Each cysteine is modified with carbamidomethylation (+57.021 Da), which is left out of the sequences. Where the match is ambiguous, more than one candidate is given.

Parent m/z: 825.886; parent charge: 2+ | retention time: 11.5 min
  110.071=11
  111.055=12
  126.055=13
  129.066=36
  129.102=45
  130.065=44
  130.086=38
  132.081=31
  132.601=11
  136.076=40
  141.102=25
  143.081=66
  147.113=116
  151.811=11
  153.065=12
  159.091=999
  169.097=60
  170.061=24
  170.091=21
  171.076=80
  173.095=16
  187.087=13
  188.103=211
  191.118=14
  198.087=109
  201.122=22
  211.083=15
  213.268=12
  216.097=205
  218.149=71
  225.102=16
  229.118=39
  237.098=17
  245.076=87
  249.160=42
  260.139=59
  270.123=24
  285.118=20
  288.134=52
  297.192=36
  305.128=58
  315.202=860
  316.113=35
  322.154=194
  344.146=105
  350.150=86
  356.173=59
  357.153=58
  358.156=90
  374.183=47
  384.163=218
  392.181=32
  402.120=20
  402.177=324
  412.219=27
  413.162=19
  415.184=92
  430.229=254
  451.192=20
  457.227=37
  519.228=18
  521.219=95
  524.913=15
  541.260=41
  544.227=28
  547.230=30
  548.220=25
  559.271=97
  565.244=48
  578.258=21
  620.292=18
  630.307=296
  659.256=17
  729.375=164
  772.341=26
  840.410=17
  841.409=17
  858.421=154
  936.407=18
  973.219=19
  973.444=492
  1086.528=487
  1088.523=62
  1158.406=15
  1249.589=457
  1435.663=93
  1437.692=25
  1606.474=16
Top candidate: NTWYIDEVAEDPAK - near certain, 99%
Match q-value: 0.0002
Neutral mass: 1649.757 Da
Annotated peaks: 147.113 (y1); 218.149 (y2); 315.202 (y3); 430.229 (y4); 559.271 (y5); 630.307 (y6); 729.375 (y7); 858.421 (y8); 973.444 (y9); 1086.528 (y10); 1249.589 (y11); 1435.663 (y12); 216.097 (b2); 402.177 (b3); 565.244 (b4); 129.102 (y1-H2O); 130.086 (y1-NH3); 201.122 (y2-NH3); 297.192 (y3-H2O); 412.219 (y4-H2O); 541.260 (y5-H2O); 840.410 (y8-H2O); 198.087 (b2-H2O); 384.163 (b3-H2O); 547.230 (b4-H2O); 188.103 (a2); 374.183 (a3); 141.102 (internal-PA-CO); 169.097 (internal-PA); 229.118 (internal-ID); 245.076 (internal-DE); 260.139 (internal-TW-CO); 270.123 (internal-TW-H2O); 288.134 (internal-TW); 316.113 (internal-AED); 322.154 (internal-WY-CO); 344.146 (internal-DEV); 350.150 (internal-WY); 392.181 (internal-YID); 415.184 (internal-DEVA); 457.227 (internal-IDEV); 521.219 (internal-YIDE); 578.258 (internal-WYID); 136.076 (imm(Y)); 159.091 (imm(W)); 841.409 (y8-H2O+i)

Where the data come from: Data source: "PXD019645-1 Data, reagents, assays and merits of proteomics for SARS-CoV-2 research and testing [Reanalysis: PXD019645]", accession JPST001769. The digest was prepared with trypsin. Which instrument? Orbitrap Fusion Lumos.